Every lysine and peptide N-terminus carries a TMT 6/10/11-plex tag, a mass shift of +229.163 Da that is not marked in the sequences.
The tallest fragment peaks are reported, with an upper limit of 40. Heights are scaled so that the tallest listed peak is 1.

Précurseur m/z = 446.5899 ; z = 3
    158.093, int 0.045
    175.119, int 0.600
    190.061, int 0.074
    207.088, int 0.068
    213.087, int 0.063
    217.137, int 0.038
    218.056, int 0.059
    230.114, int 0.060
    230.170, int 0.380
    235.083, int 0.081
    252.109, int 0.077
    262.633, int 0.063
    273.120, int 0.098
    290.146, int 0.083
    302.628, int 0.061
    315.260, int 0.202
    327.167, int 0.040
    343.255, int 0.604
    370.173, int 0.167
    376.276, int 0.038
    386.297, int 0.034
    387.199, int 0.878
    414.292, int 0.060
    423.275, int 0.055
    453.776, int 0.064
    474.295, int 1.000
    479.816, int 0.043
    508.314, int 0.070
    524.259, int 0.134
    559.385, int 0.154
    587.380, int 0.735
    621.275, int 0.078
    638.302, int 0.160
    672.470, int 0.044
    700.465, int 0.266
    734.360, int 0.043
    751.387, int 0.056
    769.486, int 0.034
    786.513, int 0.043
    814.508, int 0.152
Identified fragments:
y1-NH3	158.093
y1	175.119
int. PD	213.087
cleaved tag	230.170
int. NH	252.109
y4^2	262.633
y2-NH3	273.120
y2	290.146
a1	315.260
b1	343.255
y3-NH3	370.173
y3	387.199
b2	474.295
y4	524.259
a3	559.385
b3	587.380
y5-NH3	621.275
y5	638.302
a4	672.470
b4	700.465
y6-NH3	734.360
y6	751.387
a5	786.513
b5	814.508
Likeliest peptide: IMLLNHPDR
Chance of being right: 99%
PTMs: only the fixed ones
Error: -0.7 ppm
Bond coverage: 8 of 8
Source protein: Mitochondrial import inner membrane translocase subunit TIM14 (Tim14, Q9VTJ8)
Residues: 89-97
Organism: Drosophila melanogaster
Neutral mass: 1336.748 Da

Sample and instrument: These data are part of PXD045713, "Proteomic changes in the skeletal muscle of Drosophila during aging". This one is from Drosophila melanogaster. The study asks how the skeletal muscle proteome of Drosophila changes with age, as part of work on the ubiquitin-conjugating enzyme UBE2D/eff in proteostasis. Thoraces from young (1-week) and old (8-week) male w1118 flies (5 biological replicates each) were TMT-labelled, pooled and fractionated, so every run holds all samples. Protein cleavage by trypsin. The fragmentation method was HCD, and the measurements were made on Orbitrap Fusion.